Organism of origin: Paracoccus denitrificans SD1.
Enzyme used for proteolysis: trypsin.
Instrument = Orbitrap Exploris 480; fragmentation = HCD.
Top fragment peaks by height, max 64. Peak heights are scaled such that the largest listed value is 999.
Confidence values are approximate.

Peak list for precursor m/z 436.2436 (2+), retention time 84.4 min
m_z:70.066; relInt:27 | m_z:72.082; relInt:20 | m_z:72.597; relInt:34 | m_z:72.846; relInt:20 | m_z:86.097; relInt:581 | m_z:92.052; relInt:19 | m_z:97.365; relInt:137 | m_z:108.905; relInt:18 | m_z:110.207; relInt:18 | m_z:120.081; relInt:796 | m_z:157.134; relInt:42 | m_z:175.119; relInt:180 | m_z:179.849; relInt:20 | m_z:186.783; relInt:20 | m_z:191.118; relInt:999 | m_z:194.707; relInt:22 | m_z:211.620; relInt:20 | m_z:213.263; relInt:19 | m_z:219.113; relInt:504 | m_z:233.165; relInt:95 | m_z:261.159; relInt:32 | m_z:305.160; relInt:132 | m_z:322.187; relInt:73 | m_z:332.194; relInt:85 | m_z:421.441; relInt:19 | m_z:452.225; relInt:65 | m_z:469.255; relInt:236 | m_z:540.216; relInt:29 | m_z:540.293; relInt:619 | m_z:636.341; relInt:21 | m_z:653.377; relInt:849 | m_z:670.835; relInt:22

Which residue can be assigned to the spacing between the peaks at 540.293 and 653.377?
The observed gap, 113.084, agrees with the residue mass of leucine or isoleucine (L/I), 113.084.

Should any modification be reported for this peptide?
No reportable modification.

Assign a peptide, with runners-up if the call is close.
AFLAFFR
ID confidence: 0.99

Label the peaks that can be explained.
175.119	y1
322.187	y2
469.255	y3
540.293	y4
653.377	y5
219.113	b2
332.194	b3
305.160	y2-NH3
452.225	y3-NH3
191.118	a2
233.165	int FL-CO
261.159	int FL
86.097	L/I immonium
120.081	F immonium

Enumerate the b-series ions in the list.
b2 and b3.

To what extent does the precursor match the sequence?
Calc. m/z 436.2449, error -2.9 ppm.